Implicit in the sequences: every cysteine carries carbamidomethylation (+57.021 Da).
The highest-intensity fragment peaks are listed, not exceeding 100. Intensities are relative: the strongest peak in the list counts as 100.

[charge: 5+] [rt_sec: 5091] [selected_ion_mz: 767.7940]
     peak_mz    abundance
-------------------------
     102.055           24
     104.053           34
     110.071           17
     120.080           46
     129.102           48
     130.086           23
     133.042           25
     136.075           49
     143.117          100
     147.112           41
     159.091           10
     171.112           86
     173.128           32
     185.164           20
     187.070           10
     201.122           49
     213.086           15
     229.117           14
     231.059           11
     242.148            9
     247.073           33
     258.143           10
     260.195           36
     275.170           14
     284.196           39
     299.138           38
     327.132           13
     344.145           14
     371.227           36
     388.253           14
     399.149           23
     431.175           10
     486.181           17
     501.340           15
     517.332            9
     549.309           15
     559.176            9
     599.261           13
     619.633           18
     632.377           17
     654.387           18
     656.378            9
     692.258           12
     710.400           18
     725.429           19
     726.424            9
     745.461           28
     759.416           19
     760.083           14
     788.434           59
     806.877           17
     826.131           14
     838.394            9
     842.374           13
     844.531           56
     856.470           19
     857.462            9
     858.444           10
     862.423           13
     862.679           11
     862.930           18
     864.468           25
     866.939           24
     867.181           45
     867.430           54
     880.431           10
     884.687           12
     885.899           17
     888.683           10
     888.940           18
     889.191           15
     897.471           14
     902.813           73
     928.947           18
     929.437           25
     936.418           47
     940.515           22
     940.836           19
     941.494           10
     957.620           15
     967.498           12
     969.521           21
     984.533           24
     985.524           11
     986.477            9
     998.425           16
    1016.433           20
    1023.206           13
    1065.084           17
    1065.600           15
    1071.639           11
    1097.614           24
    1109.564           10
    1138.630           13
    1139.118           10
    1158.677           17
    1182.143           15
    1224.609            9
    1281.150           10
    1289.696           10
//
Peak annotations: 102.055 -> immonium E; 104.053 -> immonium M; 110.071 -> immonium H; 120.080 -> immonium F; 129.102 -> y1-H2O; 130.086 -> y1-NH3; 133.042 -> immonium C(cam); 136.075 -> immonium Y; 143.117 -> a2; 147.112 -> y1; 171.112 -> b2; 173.128 -> internal-IS-CO; 187.070 -> internal-GE; 201.122 -> internal-IS; 213.086 -> internal-PD; 229.117 -> internal-ID; 231.059 -> internal-DD; 242.148 -> internal-IQ; 258.143 -> internal-KE; 260.195 -> y2; 284.196 -> b3; 344.145 -> internal-IDD; 371.227 -> b4; 399.149 -> internal-PDGE; 431.175 -> internal-SIDD; 517.332 -> y4; 549.309 -> y9(2+); 559.176 -> internal-PDGEC; 654.387 -> y5; 710.400 -> y18(3+); 725.429 -> y6; 759.416 -> y19(3+); 788.434 -> y20(3+); 826.131 -> y21(3+); 856.470 -> y7; 864.468 -> y22(3+); 902.813 -> y23(3+); 940.515 -> y24(3+); 967.498 -> y8-NH3; 969.521 -> y25(3+); 984.533 -> y8; 998.425 -> b10-H2O; 1016.433 -> b10; 1065.084 -> y18(2+); 1097.614 -> y9; 1138.630 -> y19(2+); 1182.143 -> y20(2+)
Top hit: AVISPDGECSIDDLSFYVNRLSSLVIQMAHKEIK
Chance of being right: 0.99
Elemental formula: C168H272N44O54S2
Backbone bonds with an ion: 19 of 33
Organism: Homo sapiens
Order not shown by the fragments: A1-V2, P5-C9, Y17-V25, K31-E32

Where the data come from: The sample derives from Homo sapiens. Conditions of this sample: material: ejaculated spermatozoa. The proteins had been digested by trypsin. The fragmentation method was HCD.